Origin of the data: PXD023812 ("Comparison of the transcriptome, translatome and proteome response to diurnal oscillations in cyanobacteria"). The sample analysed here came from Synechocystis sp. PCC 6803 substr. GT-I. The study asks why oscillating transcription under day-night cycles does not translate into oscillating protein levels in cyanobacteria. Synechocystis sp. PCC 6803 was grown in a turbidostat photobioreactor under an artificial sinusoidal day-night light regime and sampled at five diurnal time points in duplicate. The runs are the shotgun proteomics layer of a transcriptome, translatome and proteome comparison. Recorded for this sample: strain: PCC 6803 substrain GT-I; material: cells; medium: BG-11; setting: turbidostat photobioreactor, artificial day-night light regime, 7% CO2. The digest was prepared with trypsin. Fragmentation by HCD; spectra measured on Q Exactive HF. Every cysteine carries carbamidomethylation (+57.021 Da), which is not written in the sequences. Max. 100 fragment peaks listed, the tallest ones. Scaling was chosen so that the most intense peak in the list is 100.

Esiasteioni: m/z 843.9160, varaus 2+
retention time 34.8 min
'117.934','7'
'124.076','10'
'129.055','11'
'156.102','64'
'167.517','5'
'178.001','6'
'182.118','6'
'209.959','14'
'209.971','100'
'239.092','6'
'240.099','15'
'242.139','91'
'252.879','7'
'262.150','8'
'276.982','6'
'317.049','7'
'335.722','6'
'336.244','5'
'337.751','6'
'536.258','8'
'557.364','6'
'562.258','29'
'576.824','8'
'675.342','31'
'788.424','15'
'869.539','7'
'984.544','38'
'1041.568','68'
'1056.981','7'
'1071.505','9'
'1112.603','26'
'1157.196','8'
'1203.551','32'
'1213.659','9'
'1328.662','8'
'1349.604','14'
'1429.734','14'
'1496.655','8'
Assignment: EQTDTAGPVIIGQDSR (almost certain)
Mods: none
Formula: C69H115N21O28
Explained intensity: 35%
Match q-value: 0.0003
Organism: Synechocystis sp.
Order not fixed by the main ion series: E1-Q2, T3-D4, P8-V9, G12-D14, S15-R16
Peak assignments: [(240.099, "b2-H2O"), (262.150, "y2"), (562.258, "y5"), (675.342, "y6"), (788.424, "y7"), (984.544, "y9"), (1041.568, "y10"), (1112.603, "y11"), (1213.659, "y12"), (1429.734, "y14")]